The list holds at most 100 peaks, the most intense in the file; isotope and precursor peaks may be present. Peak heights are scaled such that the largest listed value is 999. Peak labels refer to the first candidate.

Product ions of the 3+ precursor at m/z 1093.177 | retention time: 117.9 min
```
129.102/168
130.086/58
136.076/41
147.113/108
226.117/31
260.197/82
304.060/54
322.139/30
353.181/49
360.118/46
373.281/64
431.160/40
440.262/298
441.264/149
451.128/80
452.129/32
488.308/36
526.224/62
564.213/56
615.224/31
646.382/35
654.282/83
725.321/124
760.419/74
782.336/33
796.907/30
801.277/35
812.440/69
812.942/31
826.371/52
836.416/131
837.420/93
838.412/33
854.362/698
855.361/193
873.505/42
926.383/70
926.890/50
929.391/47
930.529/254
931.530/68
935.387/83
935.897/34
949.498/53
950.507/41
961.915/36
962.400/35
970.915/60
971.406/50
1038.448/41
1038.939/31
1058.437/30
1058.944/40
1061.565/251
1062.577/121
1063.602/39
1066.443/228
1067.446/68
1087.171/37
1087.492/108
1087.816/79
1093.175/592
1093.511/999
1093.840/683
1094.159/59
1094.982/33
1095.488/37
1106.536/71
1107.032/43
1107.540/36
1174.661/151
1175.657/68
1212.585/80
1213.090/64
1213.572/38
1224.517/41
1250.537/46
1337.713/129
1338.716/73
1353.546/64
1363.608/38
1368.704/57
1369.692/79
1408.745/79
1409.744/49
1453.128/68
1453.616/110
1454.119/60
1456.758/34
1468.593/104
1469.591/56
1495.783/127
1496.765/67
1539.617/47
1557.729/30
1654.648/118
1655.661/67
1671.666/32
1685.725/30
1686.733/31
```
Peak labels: [(147.113, "y1+"), (260.197, "y2+"), (373.281, "y3+"), (488.308, "y4+"), (646.382, "y6+"), (760.419, "y7+"), (873.505, "y8+"), (930.529, "y9+"), (1061.565, "y10+"), (1174.661, "y11+"), (1337.713, "y12+"), (1408.745, "y13+"), (1495.783, "y14+"), (812.440, "y15++"), (1106.536, "y21++"), (1212.585, "y23++"), (526.224, "b4+"), (654.282, "b5+"), (725.321, "b6+"), (854.362, "b7+"), (1066.443, "b9+"), (1224.517, "b11+"), (1353.546, "b12+"), (1468.593, "b13+"), (1539.617, "b14+"), (1654.648, "b15+"), (935.387, "b17++"), (970.915, "b18++"), (1453.128, "b27++"), (129.102, "y1-H2O+"), (130.086, "y1-NH3+"), (926.383, "b17-H2O++"), (961.915, "b18-H2O++"), (962.400, "b18-NH3++"), (1250.537, "b23-H2O++"), (826.371, "a7+"), (1038.448, "a9+"), (1087.171, "parent-H2O+++"), (1087.492, "parent-NH3+++"), (1093.175, "parent+++"), (322.139, "int SAY"), (615.224, "int PDGTED"), (136.076, "imm Y"), (812.942, "y15++ iso1"), (855.361, "b7+ iso1"), (926.890, "b17-H2O++ iso1"), (931.530, "y9+ iso1"), (935.897, "b17++ iso1"), (1062.577, "y10+ iso1"), (1067.446, "b9+ iso1"), (1093.511, "parent+++ iso1"), (1093.840, "parent+++ iso2"), (1107.032, "y21++ iso1"), (1107.540, "y21++ iso2"), (1175.657, "y11+ iso1"), (1213.090, "y23++ iso1"), (1338.716, "y12+ iso1"), (1409.744, "y13+ iso1"), (1469.591, "b13+ iso1"), (1655.661, "b15+ iso1")]
Peptide candidates: {"(-17.03)-QREEQAEPDGTEDADKSAYLMGLNSADLLK": 0.99}
PTMs: cyclisation to pyroglutamate on the N-terminus; Taxon: Mus musculus; Order not shown by the fragments: Q1-E4, P8-D9, G10-T11, S25-A26

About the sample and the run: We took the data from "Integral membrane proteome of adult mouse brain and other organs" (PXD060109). Species: Mus musculus. The sample: genotype: wild type; material: heart; extract: integral membrane fraction (carbonate-extracted); time: adult. The proteins had been digested by trypsin.